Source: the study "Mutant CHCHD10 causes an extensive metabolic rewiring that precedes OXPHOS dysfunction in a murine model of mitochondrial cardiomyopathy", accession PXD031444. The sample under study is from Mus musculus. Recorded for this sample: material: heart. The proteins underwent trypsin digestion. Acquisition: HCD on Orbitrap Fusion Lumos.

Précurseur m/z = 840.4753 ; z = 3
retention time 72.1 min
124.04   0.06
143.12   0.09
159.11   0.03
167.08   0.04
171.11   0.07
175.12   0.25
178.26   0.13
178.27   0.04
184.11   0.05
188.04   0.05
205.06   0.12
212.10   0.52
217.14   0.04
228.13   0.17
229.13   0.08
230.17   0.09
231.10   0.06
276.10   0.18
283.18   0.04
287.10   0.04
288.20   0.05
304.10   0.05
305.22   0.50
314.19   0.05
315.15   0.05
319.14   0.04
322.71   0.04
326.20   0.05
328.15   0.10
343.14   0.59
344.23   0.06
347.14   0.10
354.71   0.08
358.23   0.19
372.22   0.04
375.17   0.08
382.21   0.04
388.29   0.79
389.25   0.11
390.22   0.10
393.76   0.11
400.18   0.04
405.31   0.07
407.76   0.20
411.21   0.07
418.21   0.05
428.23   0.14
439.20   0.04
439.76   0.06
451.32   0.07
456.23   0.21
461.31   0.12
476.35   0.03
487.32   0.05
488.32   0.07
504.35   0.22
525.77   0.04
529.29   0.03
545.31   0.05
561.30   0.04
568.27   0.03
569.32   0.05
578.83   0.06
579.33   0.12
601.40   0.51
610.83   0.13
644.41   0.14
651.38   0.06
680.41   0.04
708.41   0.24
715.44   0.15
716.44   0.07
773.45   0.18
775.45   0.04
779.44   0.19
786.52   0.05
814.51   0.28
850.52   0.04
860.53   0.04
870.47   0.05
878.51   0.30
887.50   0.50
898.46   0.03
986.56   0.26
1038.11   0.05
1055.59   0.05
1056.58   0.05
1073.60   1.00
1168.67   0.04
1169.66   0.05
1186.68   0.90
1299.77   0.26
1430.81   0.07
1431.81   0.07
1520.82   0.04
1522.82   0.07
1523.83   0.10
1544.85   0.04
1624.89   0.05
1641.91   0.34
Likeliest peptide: VAGM[+15.9949]AK[+304.2071]PNMIISVNGDLVTIR [99%]
Formula: C103[13C]7H192N28[15N]2O32S2 | Explained intensity: 70% | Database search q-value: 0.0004 | Taxon: Mus musculus | Observed mass: 2518.404 Da | Order not fixed by the main ion series: V1-A2, A5-K6
What each peak is: y1 = 175.12, y2 = 288.20, y3 = 389.25, y4 = 488.32, y5 = 601.40, y6 = 716.44, y7 = 773.45, y8 = 887.50, y9 = 986.56, y10 = 1073.60, y11 = 1186.68, y12 = 1299.77, y13 = 1430.81, y14 = 1544.85, y15 = 1641.91, b2 = 171.11, b3 = 228.13, b4 = 375.17, b6 = 878.51, b6 2+ = 439.76, b8 2+ = 545.31, b9 2+ = 610.83, y3-NH3 = 372.22, y8-NH3 = 870.47, y10-H2O = 1055.59, y10-NH3 = 1056.58, y11-H2O = 1168.67, y11-NH3 = 1169.66, b5-CH4SO = 382.21, b6-CH4SO = 814.51, a2 = 143.12, a6 = 850.52, internal PN-CO = 184.11, internal GM[+15.9949] = 205.06, internal PN = 212.10, internal AGM[+15.9949] = 276.10, internal NGD = 287.10, internal PNM = 343.14, internal AGM[+15.9949]A = 347.14, internal NGDL = 400.18, internal PNMI = 456.23, internal AK[+304.2071]-CO = 476.35, internal AK[+304.2071] = 504.35, internal PNMII = 569.32, internal K[+304.2071]PN = 644.41, internal M[+15.9949]AK[+304.2071] = 651.38, internal GM[+15.9949]AK[+304.2071] = 708.41, internal AK[+304.2071]PN = 715.44, internal K[+304.2071]PNM = 775.45, intact tag = 305.22, y13 isotope = 1431.81